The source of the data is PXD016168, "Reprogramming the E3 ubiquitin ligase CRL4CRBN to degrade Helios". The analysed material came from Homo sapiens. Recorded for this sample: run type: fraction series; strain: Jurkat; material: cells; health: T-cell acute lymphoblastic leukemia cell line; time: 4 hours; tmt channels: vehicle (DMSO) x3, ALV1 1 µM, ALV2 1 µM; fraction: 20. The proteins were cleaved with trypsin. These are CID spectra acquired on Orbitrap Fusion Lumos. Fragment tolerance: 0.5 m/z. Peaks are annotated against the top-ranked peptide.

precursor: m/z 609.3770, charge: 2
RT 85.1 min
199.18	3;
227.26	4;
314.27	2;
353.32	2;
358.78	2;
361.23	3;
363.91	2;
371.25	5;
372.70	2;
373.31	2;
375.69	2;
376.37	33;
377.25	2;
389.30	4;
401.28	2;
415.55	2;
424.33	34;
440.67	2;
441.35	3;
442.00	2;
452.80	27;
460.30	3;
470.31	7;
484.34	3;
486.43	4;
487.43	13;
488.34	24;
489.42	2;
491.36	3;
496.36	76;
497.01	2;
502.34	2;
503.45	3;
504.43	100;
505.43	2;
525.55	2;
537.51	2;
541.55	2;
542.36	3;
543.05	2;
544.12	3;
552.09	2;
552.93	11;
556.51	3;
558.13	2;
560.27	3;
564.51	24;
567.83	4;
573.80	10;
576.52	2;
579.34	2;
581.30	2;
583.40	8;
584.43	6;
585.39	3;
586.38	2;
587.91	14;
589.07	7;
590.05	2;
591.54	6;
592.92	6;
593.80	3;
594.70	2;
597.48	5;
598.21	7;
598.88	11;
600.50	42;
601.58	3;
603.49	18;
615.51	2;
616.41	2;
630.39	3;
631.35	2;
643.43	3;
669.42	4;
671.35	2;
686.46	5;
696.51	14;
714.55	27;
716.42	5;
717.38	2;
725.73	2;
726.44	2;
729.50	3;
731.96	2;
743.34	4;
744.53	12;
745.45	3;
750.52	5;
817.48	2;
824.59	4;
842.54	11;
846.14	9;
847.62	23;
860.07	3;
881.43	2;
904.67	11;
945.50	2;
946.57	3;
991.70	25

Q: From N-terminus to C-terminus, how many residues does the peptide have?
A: It contains 9 residues.

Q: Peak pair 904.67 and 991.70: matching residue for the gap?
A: The gap is 87.03, which matches serine (S), residue mass 87.03.

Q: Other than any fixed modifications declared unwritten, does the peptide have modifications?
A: Yes. Mods: a TMT 6/10/11-plex tag on K9.

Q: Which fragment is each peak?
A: 376.37 -> y1, 504.43 -> y2, 603.49 -> y3, 750.52 -> y4, 847.62 -> y5, 424.33 -> y5^2, 904.67 -> y6, 452.80 -> y6^2, 991.70 -> y7, 496.36 -> y7^2, 552.93 -> y8^2, 227.26 -> b2, 314.27 -> b3, 371.25 -> b4, 714.55 -> b7, 842.54 -> b8, 486.43 -> y2-18, 353.32 -> b4-18, 597.48 -> b6-18, 696.51 -> b7-18, 824.59 -> b8-18, 199.18 -> a2, 686.46 -> a7, 487.43 -> y2-17 or y7-18^2, 600.50 -> precursor-18^2, 377.25 -> y1+i, 505.43 -> y2+i

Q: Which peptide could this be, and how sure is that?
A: ILSGPFVQK(+229.16) - confident, 99%

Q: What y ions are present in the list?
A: y1, y2, y3, y4, y5, y6, y7 and y8.

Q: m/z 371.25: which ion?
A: m/z: 371.25 | Ion: b4 | Description: the first 4 residues (ILSG), charge 1+

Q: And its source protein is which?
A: Trifunctional purine biosynthetic protein adenosine-3 (GART, P22102), residues 898 to 906.